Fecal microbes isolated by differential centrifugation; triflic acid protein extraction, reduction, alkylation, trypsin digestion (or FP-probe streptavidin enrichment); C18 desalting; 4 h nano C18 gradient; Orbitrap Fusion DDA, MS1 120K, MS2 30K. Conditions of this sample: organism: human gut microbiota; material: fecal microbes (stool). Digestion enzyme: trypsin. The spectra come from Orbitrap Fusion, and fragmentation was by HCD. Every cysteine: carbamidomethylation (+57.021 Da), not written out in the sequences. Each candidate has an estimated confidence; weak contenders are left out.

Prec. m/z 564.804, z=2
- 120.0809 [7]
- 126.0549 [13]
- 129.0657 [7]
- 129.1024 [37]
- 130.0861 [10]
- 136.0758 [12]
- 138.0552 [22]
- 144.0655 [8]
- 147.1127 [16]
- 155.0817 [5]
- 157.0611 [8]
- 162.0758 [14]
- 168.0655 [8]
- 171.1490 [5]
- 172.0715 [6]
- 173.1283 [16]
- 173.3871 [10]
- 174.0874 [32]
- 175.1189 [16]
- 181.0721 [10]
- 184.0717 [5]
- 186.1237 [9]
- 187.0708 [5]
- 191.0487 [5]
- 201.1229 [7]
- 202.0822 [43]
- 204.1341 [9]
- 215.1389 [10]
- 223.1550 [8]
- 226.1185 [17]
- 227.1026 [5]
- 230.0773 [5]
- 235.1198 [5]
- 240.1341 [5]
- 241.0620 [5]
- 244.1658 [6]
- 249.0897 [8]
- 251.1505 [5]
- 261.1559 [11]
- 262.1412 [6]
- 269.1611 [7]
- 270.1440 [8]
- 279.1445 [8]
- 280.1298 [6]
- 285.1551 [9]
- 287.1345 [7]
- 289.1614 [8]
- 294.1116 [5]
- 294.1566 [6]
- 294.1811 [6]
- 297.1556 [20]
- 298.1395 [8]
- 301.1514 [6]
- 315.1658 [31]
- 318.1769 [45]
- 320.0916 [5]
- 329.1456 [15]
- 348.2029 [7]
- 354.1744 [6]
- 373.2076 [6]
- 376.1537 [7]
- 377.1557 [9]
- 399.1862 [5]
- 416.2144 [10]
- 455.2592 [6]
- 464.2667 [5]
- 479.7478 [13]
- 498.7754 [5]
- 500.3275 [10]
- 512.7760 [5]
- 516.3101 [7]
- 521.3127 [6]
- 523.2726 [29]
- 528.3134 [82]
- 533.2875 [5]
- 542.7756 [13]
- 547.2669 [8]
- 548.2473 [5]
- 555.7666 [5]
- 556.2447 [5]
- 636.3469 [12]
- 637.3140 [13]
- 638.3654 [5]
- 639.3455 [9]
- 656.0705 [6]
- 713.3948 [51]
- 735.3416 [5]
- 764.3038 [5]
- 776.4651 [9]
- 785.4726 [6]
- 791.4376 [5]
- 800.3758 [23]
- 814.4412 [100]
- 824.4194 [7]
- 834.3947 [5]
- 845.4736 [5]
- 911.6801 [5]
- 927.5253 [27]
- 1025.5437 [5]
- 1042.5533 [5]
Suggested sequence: NSLTGQPIGGGK
Certainty: 99%
Alternatives: none
PTMs: none; Explained intensity: 54%; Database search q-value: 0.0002
Identified fragments: y1-H2O 129.1024, y1-NH3 130.0861, y1 147.1127, internal GGG 172.0715, internal SL-CO 173.1283, a2 174.0874, b2-H2O 184.0717, y2-H2O 186.1237, internal SL 201.1229, b2 202.0822, y2 204.1341, internal LT 215.1389, internal QP 226.1185, y3 261.1559, internal IGGG 285.1551, internal TGQ 287.1345, b3-H2O 297.1556, b3-NH3 298.1395, y4-NH3 301.1514, b3 315.1658, y4 318.1769, b4-NH3 399.1862, b4 416.2144, y10-H2O++ 455.2592, y10++ 464.2667, y11-H2O++ 498.7754, y6 528.3134, y7-NH3 639.3455, y8 713.3948, y9 814.4412, y10 927.5253